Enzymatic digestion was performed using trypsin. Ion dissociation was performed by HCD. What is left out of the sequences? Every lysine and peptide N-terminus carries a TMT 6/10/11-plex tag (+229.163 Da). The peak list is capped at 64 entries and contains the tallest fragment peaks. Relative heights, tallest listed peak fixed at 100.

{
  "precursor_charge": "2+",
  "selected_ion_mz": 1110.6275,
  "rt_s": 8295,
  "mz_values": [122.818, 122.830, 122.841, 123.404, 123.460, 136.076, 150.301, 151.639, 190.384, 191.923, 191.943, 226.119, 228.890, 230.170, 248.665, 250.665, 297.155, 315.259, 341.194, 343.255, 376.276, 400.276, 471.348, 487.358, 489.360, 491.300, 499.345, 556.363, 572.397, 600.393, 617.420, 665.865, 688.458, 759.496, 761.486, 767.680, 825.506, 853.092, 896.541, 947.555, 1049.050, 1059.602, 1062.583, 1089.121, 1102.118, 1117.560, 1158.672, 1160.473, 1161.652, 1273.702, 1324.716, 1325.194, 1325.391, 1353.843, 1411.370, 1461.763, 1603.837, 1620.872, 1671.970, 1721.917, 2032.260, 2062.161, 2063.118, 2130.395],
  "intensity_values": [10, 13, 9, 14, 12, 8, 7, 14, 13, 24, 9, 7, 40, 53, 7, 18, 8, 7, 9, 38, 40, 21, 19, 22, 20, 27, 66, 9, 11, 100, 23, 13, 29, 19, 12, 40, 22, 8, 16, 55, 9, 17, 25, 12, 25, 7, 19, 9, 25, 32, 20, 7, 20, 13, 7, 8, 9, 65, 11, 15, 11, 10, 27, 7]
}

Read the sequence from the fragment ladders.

Since the precursor at m/z 1110.6275 has charge 2+, its neutral mass is 2219.240 Da.

Reading the y ions from the C-terminus, with water plus a proton (19.018) as the start:
y1 376.276: +357.258 = K(+229.16)
y2 489.360: +113.084 = L/I
y3 617.420: +128.060 = Q
y4 688.458: +71.038 = A
y5 759.496: +71.038 = A
y7 947.555: +188.059 = a gap that could be G + M
y8 1062.583: +115.028 = D
y9 1161.652: +99.069 = V
y10 1324.716: +163.064 = Y
y ion 1620.872: +296.156 = a gap, left open
y ion 1721.917: +101.045 = T
From the last y ion to the whole peptide (MH+): 498.33 = a gap that could be L/I + R, after taking off the terminal +229.16

b series | from N-terminus | start H+ (1.007):
b1 343.255: +342.248 = L/I with the terminal +229.16
b2 400.276: +57.021 = G
b3 499.345: +99.069 = V
b4 600.393: +101.048 = T
b6 825.506: +225.113 = a gap that could be P + Q
b7 896.541: +71.035 = A
b8 1059.602: +163.061 = Y
b9 1158.672: +99.070 = V
b10 1273.702: +115.030 = D
b12 1461.763: +188.061 = a gap that could be G + M, or S + T
b14 1603.837: +142.074 = a mass that would fit A + A
Remainder from the last b ion to MH+ minus water: 598.40 = a gap, left open

These singly charged ions give only part of the sequence: LGVT[225.113 Da]AYVD[188.061 Da]AAQLK. Read L as L or I.

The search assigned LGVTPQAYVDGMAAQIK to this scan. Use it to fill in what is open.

PQ weighs 225.111, for the gap of 225.113.
GM weighs 188.062, for the gap of 188.061.
Peptide mass: 2219.239 Da (calculated).

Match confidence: very strong
Assigned peaks:
600.393,b4
499.345,b3
1620.872,y13
947.555,y7
230.170,tag ion
376.276,y1
343.255,b1
1273.702,b10
688.458,y4
1062.583,y8
1102.118,precursor-NH3 2+
1161.652,y9
617.420,y3
825.506,b6
400.276,b2
489.360,y2
1324.716,y10
1158.672,b9
471.348,a3
759.496,y5
1059.602,b8
896.541,b7
1721.917,y14
572.397,a4
1603.837,b14
297.155,int. PQA
1461.763,b12
136.076,immonium Y
226.119,int. PQ
315.259,a1